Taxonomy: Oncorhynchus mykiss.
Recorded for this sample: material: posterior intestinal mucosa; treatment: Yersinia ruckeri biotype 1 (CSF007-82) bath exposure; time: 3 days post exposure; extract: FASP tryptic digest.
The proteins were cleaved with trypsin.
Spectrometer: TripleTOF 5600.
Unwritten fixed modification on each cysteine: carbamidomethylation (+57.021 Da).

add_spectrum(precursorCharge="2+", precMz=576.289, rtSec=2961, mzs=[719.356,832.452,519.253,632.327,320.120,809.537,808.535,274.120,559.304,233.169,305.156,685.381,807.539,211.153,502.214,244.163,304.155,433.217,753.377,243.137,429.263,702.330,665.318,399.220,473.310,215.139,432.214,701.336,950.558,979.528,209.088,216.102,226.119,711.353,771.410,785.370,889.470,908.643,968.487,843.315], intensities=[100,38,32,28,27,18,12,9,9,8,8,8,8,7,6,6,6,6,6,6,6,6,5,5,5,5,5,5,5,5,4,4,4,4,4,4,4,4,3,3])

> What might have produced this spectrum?
- GDFLSISQER | secure

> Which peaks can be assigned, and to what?
- y2, 304.155
- b3, 320.120
- y3, 432.214
- b4, 433.217
- y4-NH3, 502.214
- y4, 519.253
- y5, 632.327
- y6-NH3, 702.330
- y6, 719.356
- y7, 832.452
- y8, 979.528

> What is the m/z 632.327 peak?
Peak m/z 632.327 -> y5: the last 5 residues (ISQER), charge 1+.

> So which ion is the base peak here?
The identity of the m/z 719.356 peak is y6: the last 6 residues (SISQER), charge 1+.

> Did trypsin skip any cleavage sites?
It has none.

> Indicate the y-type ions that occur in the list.
y2, y3, y4, y5, y6, y7 and y8.